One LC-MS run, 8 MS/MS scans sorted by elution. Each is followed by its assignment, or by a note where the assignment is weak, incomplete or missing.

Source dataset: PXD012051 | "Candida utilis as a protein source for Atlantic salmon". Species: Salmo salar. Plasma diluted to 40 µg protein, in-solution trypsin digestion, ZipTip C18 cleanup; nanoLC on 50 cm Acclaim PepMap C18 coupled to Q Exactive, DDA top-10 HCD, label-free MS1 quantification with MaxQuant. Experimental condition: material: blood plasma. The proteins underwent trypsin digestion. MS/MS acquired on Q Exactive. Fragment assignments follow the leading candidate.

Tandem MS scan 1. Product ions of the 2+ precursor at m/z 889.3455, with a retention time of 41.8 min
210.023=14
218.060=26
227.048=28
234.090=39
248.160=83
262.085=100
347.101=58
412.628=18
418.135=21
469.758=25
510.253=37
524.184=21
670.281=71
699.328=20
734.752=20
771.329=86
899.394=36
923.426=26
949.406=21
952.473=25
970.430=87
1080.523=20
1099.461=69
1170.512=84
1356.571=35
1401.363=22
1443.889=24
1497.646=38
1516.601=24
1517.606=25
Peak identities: 262.085 b2, 970.430 y8, 771.329 y6, 1170.512 y10, 248.160 y2, 670.281 y5, 1099.461 y9, 347.101 int. C(+57.02)GE, 234.090 a2, 510.253 y4, 899.394 y7, 1356.571 y12, 218.060 int. C(+57.02)G, 1517.606 y13 M+1, 1516.601 y13, 524.184 int. TC(+57.02)FD, 418.135 int. C(+57.02)GEA
Peptide call: TC(+57.02)C(+57.02)GEAEAQTC(+57.02)FDTK
Chance of being right: 99%
Chemical formula: C69H108N20O29S3; Explained intensity: 75%; Observed mass: 1776.676 Da; Termini: one end was not made by the enzyme; Order taken from the database: T1-C2, G4-E5, F12-D13, T14-K15

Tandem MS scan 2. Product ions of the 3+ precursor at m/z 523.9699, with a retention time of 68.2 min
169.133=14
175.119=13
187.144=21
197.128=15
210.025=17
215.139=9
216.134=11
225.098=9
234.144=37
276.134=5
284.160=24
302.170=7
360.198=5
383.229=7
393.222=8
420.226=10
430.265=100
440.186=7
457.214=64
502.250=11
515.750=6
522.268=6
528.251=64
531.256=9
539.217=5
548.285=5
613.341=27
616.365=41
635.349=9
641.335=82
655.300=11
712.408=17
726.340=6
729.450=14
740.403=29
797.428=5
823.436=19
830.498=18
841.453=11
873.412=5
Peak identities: 430.265 y4, 641.335 b6, 457.214 b4, 528.251 b5, 616.365 y6, 234.144 y2, 740.403 b7, 613.341 a6, 284.160 int. SVP, 187.144 int. TL-CO, 823.436 b8-H2O, 830.498 y8, 712.408 a7, 197.128 int. VP, 169.133 int. VP-CO, 729.450 y7, 216.134 y2-H2O, 841.453 b8, 215.139 int. TL, 383.229 int. SVPV, 302.170 int. TLS, 440.186 b4-NH3
Peptide call: RQGN(+0.98)ALVTLSVPVSK
Chance of being right: 80%
Other candidates: RQ(+0.98)GNALVTLSVPVSK - 20%
The site of the modification is ambiguous.
Observed mass: 1568.888 Da

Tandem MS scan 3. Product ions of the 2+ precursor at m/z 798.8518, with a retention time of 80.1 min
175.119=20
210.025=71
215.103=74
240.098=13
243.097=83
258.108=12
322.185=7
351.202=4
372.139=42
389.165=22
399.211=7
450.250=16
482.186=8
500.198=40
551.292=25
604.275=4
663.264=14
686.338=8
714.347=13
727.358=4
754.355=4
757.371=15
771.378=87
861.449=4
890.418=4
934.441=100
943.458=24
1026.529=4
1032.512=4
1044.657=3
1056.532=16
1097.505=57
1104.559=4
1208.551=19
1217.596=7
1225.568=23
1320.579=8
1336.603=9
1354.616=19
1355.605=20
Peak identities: 934.441 y8, 771.378 y7, 243.097 b2, 215.103 a2, 1097.505 y9, 372.139 b3, 500.198 b4, 551.292 y5, 1225.568 y10, 175.119 y1, 1208.551 y10-NH3, 1354.616 y11, 450.250 y4, 663.264 b5, 240.098 int. EQ-H2O, 714.347 y6, 258.108 int. EQ, 1336.603 y11-H2O, 482.186 b4-H2O, 322.185 y2, 754.355 y7-NH3, 604.275 y10-H2O^2
Peptide call: (+26.02)-SEEQYYGYTGAFR
Chance of being right: 85%
Other candidates: something else - 15%
Explained intensity: 75%; Observed mass: 1595.689 Da; Order taken from the database: S1-E2, G10-A11

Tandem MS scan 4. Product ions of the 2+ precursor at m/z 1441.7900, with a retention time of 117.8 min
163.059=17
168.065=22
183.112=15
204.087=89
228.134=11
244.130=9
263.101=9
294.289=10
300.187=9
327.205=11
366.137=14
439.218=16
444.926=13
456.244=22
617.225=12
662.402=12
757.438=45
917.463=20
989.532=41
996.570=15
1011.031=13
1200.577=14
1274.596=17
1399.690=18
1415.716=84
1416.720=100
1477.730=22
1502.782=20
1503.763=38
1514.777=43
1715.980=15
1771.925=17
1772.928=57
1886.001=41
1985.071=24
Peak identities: 1416.720 y12, 1772.928 y16, 1886.001 y17, 989.532 y8, 1985.071 y18, 456.244 b4, 1399.690 y12-NH3, 439.218 b4-NH3, 996.570 b9, 662.402 y5, 228.134 b2, 327.205 b3
Peptide call: QVVEVDKVVLGSLVPNSQ(+0.98)PETFINIR isolated at M+1
Chance of being right: 50%
Other candidates: QVVEVDKVVLGSLVPN(+0.98)SQPETFINIR isolated at M+1 - 40%
Protein match: Venom factor isoform X1 (LOC106592053, A0ABM3DZ83); Position in protein: 1060-1085; Observed mass: 2881.565 Da (M+1 peak)

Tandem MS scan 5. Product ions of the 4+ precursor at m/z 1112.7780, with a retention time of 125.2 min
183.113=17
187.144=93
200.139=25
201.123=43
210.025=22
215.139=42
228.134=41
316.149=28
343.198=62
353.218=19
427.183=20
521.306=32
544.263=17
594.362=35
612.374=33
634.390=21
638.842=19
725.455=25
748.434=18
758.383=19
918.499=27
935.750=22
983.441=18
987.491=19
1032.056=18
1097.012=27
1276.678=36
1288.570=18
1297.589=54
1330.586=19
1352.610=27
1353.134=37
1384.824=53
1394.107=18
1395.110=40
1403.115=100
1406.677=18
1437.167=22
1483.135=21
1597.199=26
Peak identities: 1403.115 y24^2, 187.144 a2, 343.198 b3, 201.123 int. IS, 215.139 b2, 228.134 int. QV, 1276.678 y10, 594.362 b6-H2O, 612.374 b6, 521.306 y4, 1097.012 y18^2, 725.455 b7, 200.139 int. QV-CO, 935.750 y24^3, 1483.135 y25^2, 634.390 y5, 638.842 y10^2, 1394.107 y24-H2O^2, 1288.570 y22-NH3^2, 983.441 y16^2, 183.113 int. IS-H2O
Peptide call: TIQVGLISWGTVNLC(+57.02)PDGNNDVQQESDDDSRDFHINLFK isolated at M+1
Chance of being right: 70%
Other candidates: TIQVGLISWGTVN(+0.98)LC(+57.02)PDGNNDVQQESDDDSRDFHINLFK - 20%
Protein match: C3/C5 convertase (LOC106602980, A0A1S3RH23); Position in protein: 710-748; Observed mass: 4447.083 Da (M+1 peak)

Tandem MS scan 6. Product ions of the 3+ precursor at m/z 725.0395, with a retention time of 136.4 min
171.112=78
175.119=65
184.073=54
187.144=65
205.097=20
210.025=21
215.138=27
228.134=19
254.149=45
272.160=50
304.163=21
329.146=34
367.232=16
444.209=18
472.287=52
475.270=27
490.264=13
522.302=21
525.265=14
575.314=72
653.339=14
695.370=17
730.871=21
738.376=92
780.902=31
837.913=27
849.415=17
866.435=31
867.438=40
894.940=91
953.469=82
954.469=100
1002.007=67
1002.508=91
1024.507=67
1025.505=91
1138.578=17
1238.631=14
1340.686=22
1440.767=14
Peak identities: 738.376 y6, 1002.508 y18^2 M+1, 894.940 y16^2, 953.469 y8, 171.112 b2, 575.314 y5, 1024.507 y9, 1002.007 y18^2, 187.144 int. TI-CO, 175.119 y1, 272.160 b3, 254.149 b3-H2O, 866.435 y7, 837.913 y15^2, 215.138 int. TI, 304.163 y2, 228.134 int. IN, 849.415 y7-NH3, 367.232 b4-H2O, 1238.631 y11
Peptide call: AVTINDVVTTLASQYTGLER plus a sodium ion in place of a proton (+21.982 Da), site not determined
Chance of being right: 90%
Protein match: Complement C3 isoform X1 (LOC106564830, A0A1S3L7F1); Position in protein: 664-683; Observed mass: 2172.097 Da

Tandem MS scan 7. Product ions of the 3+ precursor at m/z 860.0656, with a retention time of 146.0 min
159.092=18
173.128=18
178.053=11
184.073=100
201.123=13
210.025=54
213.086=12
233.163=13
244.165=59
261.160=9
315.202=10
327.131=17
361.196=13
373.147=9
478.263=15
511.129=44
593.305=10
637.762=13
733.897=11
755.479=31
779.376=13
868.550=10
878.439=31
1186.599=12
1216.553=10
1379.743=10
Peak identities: 244.165 y2, 878.439 y7, 159.092 Imm-W, 327.131 b3-H2O, 478.263 y4, 779.376 y6, 593.305 y5, 315.202 y3
Peptide call: ESQEWTYYIAAEEVVWDYAPK isolated at M+1
Chance of being right: 90%
Chemical formula: C121H165N25O38; Explained intensity: 31%; Protein match: ferroxidase (f5, A0A1S3NXF1); Position in protein: 392-412; Observed mass: 2577.175 Da (M+1 peak); Order taken from the database: E1-V14, P20-K21

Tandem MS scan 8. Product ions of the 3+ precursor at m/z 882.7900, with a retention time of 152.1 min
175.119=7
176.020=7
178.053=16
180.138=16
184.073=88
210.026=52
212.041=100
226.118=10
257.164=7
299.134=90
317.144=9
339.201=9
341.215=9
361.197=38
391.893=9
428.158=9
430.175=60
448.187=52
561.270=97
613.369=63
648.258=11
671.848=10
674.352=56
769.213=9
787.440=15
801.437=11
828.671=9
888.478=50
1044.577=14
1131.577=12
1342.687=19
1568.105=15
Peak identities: 561.270 b5, 299.134 b3-H2O, 613.369 y5, 430.175 b4-H2O, 674.352 b6, 448.187 b4, 888.478 y8, 1342.687 y13, 787.440 b7, 1044.577 y10, 801.437 y7, 226.118 int. PQ, 671.848 y13^2, 317.144 b3, 339.201 int. PQI
Peptide call: (+43.01)-SVSMIILLTDGMPNSGVSSTPQIQK
Chance of being right: 40%
Other candidates: something else - 60%
Observed mass: 2645.348 Da